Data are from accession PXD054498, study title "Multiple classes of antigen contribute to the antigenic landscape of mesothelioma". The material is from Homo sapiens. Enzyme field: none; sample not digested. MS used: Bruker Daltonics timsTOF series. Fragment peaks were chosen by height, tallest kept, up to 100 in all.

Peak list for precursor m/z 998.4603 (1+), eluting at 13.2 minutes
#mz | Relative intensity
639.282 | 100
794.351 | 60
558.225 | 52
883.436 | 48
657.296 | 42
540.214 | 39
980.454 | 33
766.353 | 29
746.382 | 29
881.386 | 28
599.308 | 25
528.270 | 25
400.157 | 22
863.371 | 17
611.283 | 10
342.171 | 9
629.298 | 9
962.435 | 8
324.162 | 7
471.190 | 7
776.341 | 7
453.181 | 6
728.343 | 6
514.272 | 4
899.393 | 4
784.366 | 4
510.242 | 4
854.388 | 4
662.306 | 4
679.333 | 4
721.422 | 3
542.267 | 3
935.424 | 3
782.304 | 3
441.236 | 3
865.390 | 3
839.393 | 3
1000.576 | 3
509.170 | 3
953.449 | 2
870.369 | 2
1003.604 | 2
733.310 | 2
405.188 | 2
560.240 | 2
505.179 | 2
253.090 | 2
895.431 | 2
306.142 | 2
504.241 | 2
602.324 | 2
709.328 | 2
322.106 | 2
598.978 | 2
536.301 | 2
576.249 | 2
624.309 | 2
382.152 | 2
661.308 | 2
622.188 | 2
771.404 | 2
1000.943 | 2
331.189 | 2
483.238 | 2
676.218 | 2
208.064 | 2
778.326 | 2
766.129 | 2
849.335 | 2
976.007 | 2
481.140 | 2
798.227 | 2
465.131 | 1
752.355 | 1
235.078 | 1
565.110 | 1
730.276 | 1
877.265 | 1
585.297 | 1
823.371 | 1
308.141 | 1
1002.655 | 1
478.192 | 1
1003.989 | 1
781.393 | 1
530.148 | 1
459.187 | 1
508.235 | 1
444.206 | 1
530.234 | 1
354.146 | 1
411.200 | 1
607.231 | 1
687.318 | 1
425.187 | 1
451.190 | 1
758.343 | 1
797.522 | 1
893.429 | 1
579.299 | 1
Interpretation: DHFASVHSV
How sure: 0.99
Mods: none
Chemical formula: C44H63N13O14
Precursor mass error: -8.7 ppm
Protein: Intraflagellar transport protein 25 homolog (IFT25, Q9Y547)
Taxon: Homo sapiens
Neutral mass: 997.453 Da
Peak assignments: 253.090 = b_2; 306.142 = internal FAS; 324.162 = y_3-18; 342.171 = y_3; 400.157 = b_3; 411.200 = internal SVHS; 441.236 = y_4; 453.181 = b_4-18; 471.190 = b_4; 528.270 = y_5; 530.234 = a_5; 540.214 = b_5-18; 558.225 = b_5; 599.308 = y_6; 629.298 = a_6; 639.282 = b_6-18; 657.296 = b_6; 746.382 = y_7; 766.353 = a_7; 776.341 = b_7-18; 794.351 = b_7; 863.371 = b_8-18; 881.386 = b_8; 883.436 = y_8; 980.454 = precursor-18